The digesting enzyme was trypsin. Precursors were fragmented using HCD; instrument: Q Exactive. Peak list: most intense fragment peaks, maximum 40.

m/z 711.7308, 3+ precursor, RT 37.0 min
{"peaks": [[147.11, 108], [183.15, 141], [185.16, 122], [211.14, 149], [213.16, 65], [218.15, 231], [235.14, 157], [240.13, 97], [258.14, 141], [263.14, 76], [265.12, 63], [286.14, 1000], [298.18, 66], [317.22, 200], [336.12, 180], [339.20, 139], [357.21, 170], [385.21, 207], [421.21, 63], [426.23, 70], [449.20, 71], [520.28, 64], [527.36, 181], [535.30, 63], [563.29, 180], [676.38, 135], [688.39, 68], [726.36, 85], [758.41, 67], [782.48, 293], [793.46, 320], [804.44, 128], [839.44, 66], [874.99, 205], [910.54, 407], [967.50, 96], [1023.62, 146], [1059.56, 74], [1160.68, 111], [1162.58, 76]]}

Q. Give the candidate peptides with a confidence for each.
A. GDLVYPLSQHIGAPASPIVAK
Confidence in the match: near certain

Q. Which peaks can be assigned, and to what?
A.
147.11 → y_1 +K
218.15 → y_2 +A
317.22 → y_3 +V
527.36 → y_5 +PI
782.48 → y_8 +PAS
910.54 → y_10 +GA
1023.62 → y_11 +I
1160.68 → y_12 +H
688.39 → y_14^2 +SQ
793.46 → y_16^2 +PL
874.99 → y_17^2 +Y
286.14 → b_3 +GDL
385.21 → b_4 +V
758.41 → b_7 +YPL
258.14 → a_3
357.21 → a_4
183.15 → int. PL-CO
185.16 → int. LV-CO
211.14 → int. PL
213.16 → int. LV
235.14 → int. VY-CO
240.13 → int. APA
263.14 → int. VY
298.18 → int. PLS
339.20 → int. IGAP
426.23 → int. PLSQ
563.29 → int. PLSQH
676.38 → int. PLSQHI